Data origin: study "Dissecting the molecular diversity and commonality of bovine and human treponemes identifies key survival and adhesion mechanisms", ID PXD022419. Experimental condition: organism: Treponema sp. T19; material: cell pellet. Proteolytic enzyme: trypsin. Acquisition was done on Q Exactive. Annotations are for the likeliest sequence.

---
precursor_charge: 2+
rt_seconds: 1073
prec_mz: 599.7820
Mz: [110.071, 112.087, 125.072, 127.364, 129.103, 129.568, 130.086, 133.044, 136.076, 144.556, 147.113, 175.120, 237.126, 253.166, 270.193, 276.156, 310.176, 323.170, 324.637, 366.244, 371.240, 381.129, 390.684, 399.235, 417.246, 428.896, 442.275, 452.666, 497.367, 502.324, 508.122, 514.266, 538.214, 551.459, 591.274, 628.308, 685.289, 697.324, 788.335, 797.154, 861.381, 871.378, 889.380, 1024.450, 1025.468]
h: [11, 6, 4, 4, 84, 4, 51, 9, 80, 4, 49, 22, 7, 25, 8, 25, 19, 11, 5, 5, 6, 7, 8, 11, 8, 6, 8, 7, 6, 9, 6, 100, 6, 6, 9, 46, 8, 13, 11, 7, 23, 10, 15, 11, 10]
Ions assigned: 112.087 [Imm-R-NH3], 129.103 [y1-H2O], 130.086 [y1-NH3], 133.044 [Imm-C(cam)], 136.076 [Imm-Y], 147.113 [y1], 253.166 [b2-NH3], 270.193 [b2], 310.176 [y2], 371.240 [a3], 399.235 [b3], 514.266 [b4], 591.274 [parent-NH3++], 628.308 [b5], 685.289 [y5], 788.335 [b6], 871.378 [b7-H2O], 889.380 [b7]
Likeliest peptide: LREN[Deamidated]NC[Carbamidomethyl]TYK, 80%; else LRENN[Deamidated]C[Carbamidomethyl]TYK, 20%
The fragments leave the site open.
Protein match: Large ribosomal subunit protein uL10 (rplJ, A0AA87NLT9) | Residues: 49-57 | Measured neutral mass: 1197.549 Da